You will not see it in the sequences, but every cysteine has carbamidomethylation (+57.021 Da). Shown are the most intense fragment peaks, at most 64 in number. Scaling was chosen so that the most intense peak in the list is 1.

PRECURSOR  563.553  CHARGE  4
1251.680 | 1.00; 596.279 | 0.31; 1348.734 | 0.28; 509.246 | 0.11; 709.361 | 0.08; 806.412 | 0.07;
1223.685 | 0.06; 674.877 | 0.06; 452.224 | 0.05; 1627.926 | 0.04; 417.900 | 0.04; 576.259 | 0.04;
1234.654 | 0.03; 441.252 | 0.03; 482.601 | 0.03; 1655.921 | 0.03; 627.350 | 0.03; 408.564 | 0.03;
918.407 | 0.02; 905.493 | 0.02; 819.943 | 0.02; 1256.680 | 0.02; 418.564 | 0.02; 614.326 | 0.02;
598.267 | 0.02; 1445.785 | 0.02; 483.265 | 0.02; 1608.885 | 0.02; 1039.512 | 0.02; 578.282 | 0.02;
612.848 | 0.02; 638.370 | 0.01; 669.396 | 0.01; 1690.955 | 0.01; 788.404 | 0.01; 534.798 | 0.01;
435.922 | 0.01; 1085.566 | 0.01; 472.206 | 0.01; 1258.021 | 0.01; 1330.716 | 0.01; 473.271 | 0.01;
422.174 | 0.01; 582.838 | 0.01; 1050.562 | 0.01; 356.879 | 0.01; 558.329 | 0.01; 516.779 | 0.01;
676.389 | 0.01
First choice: FNSPLDKTNSLIWTTRTTR
Reliability: weak, 60%
Annotated peaks:
  1348.734 y11
  674.877 y11^2
  452.224 b8^2
  509.246 b9^2
  1330.716 b12

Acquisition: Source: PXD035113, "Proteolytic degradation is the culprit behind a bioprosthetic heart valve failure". The sample originates from Homo sapiens. The study asks which factors drive structural valve deterioration of bioprosthetic heart valves fixed with ethylene glycol diglycidyl ether (EGDE) instead of glutaraldehyde. Proteomes of EGDE-treated bioprosthetic valves explanted because of structural valve deterioration were compared with native aortic valves excised for calcific aortic valve disease. Leaflet tissue homogenised in T-PER with protease inhibitors, acetone precipitation, urea, DTT/iodoacetamide, trypsin digestion, C18 ZipTip desalting; nanoUHPLC C18 (Bruker Fifteen column), timsTOF Pro DDA-PASEF, positive mode. Proteins were subjected to digestion with trypsin.